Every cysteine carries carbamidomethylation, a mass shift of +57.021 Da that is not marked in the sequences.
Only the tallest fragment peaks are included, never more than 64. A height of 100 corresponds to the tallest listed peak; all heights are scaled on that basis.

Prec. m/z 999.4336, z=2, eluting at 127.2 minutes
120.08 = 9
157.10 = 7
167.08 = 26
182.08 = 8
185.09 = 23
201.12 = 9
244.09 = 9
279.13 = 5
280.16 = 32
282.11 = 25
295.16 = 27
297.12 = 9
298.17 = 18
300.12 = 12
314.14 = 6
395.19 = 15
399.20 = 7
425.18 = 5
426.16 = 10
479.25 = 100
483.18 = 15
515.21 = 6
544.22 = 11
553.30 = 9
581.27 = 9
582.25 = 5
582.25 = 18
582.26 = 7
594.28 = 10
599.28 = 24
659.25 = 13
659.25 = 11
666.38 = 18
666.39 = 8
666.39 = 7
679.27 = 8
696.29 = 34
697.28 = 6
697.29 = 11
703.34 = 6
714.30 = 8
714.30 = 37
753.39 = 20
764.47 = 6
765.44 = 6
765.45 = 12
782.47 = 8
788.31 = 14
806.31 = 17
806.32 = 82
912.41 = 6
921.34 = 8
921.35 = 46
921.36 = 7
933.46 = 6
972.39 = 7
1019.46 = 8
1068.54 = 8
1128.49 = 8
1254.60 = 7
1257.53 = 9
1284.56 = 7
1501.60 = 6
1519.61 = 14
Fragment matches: y1+ +Y 182.08, y2+ +L 295.16, y4+ +PS 479.25, y5+ +D 594.28, y11+ 1284.56, b3+ +QAN 314.14, b6+ +EGV 599.28, b7+ +D 714.30, b9+ +PT 912.41, b11+ +SE 1128.49, b14+ +EFD 1519.61, b3-NH3+ 297.12, b4-H2O+ 425.18, b4-NH3+ 426.16, b5-NH3+ 483.18, b6-H2O+ 581.27, b6-NH3+ 582.25, b7-H2O+ 696.29, b7-NH3+ 697.28, b14-H2O+ 1501.60, int(PSL-H2O) 280.16, int(DPS-H2O) 282.11, int(PSL) 298.17, int(DPS) 300.12, int(PTSEE) 544.22, F immonium 120.08
Putative peptide: QANEGVDPTSEEFDPSLY, near certain
Modified residues: none
Precursor error: -0.6 ppm
Cleavages seen: 9 of 17

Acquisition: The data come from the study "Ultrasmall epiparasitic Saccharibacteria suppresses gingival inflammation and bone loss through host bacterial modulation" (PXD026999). Biological source: Schaalia odontolytica. The study asks how association with the ultrasmall epibiont Saccharibacteria (TM7) changes its host bacterium Schaalia odontolytica XH001 and its ability to induce periodontal inflammation. Cell wall proteomes of XH001 cultures with and without the TM7 epibiont (5 biological replicates each) were compared by nanoLC-MS/MS. Sample details: material: cell wall; medium: brain heart infusion (BHI) broth; time: 24 h growth; extract: mutanolysin-released cell wall proteins. Digestion: trypsin. Spectrometer: Orbitrap Fusion.